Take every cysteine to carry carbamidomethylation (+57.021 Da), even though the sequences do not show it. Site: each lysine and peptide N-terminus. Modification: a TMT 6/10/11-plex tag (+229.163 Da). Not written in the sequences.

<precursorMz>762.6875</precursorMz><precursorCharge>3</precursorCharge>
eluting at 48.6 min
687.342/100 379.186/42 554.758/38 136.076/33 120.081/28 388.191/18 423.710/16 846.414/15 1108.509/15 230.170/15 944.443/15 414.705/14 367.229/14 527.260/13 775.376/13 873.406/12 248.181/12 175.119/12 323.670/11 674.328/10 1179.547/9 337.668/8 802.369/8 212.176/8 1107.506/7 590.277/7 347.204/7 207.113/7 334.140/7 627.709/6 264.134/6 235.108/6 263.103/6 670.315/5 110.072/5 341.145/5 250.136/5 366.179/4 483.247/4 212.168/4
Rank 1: HCFTAFDAYAADPNETAR [99%]
Precursor mass error: +1.4 ppm; Explained intensity: 89%; Bond coverage: 13 of 17; Observed mass: 2285.041 Da; Stretches of unproven order: F6-D7, P13-E15, T16-A17
Peak annotations:
687.342/100 [y6] 379.186/42 [b4-H2O++] 554.758/38 [b7++] 136.076/33 [imm(Y)] 120.081/28 [imm(F)] 388.191/18 [b4++] 423.710/16 [b5++] 846.414/15 [b5] 1108.509/15 [b7] 230.170/15 [tag ion] 944.443/15 [y9] 414.705/14 [b5-H2O++] 367.229/14 [b1] 527.260/13 [b2] 775.376/13 [b4] 873.406/12 [y8] 248.181/12 [none] 175.119/12 [y1] 323.670/11 [none] 674.328/10 [b3] 1179.547/9 [b8] 337.668/8 [b3++] 802.369/8 [y7] 212.176/8 [none] 1107.506/7 [y10] 590.277/7 [none] 347.204/7 [y3] 207.113/7 [int. AY-CO] 334.140/7 [int. AFD] 627.709/6 [none] 264.134/6 [b2++] 235.108/6 [int. AY] 263.103/6 [int. FD] 670.315/5 [y6-NH3] 110.072/5 [imm(H)] 341.145/5 [int. PNE] 250.136/5 [none] 366.179/4 [none] 483.247/4 [none] 212.168/4 [none]

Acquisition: The material is from Synechococcus elongatus PCC 7942 = FACHB-805. Sample details: strain: PCC 7942; method: TMT labelling, nanoLC-MS/MS Q Exactive HF-X, HCD DDA; mixed conditions: uninduced, 2 h induced, 4 h induced degron system (3 replicates each). Proteolysis was carried out with trypsin.